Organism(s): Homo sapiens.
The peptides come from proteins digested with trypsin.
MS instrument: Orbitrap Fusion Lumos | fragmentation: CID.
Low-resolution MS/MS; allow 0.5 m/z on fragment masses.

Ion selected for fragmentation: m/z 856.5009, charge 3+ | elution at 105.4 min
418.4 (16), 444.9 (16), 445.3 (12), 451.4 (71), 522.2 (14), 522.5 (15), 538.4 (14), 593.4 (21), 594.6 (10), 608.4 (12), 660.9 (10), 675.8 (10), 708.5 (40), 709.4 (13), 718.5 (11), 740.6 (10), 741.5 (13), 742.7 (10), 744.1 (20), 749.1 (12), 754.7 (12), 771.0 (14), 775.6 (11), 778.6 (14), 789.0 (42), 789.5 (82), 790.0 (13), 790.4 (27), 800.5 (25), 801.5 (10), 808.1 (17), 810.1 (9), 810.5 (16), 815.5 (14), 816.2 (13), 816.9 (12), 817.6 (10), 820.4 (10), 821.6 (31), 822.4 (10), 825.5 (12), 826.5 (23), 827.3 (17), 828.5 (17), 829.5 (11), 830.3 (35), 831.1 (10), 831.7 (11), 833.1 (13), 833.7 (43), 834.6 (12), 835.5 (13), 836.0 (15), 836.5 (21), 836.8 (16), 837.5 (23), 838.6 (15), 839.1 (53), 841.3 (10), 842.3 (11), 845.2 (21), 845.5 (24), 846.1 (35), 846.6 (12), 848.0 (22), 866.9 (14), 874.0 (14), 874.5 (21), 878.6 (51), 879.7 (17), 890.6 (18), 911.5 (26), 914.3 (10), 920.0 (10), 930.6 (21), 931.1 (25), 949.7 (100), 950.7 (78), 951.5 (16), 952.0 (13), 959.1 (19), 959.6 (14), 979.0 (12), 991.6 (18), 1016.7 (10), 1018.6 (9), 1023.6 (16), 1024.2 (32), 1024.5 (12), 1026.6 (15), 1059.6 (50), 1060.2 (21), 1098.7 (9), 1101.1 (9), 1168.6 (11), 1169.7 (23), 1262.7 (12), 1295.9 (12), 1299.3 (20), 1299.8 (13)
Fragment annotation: 451.4 -> y1 +K[TMTpro] | 522.5 -> y2 +A | 593.4 -> y3 +A | 708.5 -> y4 +D | 821.6 -> y5 +L | 878.6 -> y6 +G | 991.6 -> y7 +I | 810.1 -> y13(2+) | 418.4 -> b1 +[TMTpro]-I | 949.7 -> b6 | 1262.7 -> b9 +PES | 789.0 -> b12(2+) +SQV | 845.5 -> b13(2+) +I | 1023.6 -> b17(2+) | 836.5 -> b5 or b13-H2O(2+) | 594.6 -> y3 isotope | 709.4 -> y4 isotope | 822.4 -> y5 isotope | 879.7 -> y6 isotope
Likeliest peptide: [TMTpro]-IAALYIPESSQVIGLDAAK[TMTpro] (very strong)
Modified residues: a TMTpro tag on the N-terminus and a TMTpro tag on K19
Elemental formula: C105[13C]14H197N23[15N]4O34
Calculated monoisotopic mass: 2566.4867 Da
Cleavages seen: 10 of 18
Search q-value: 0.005
Species: Homo sapiens
Neutral mass: 2566.481 Da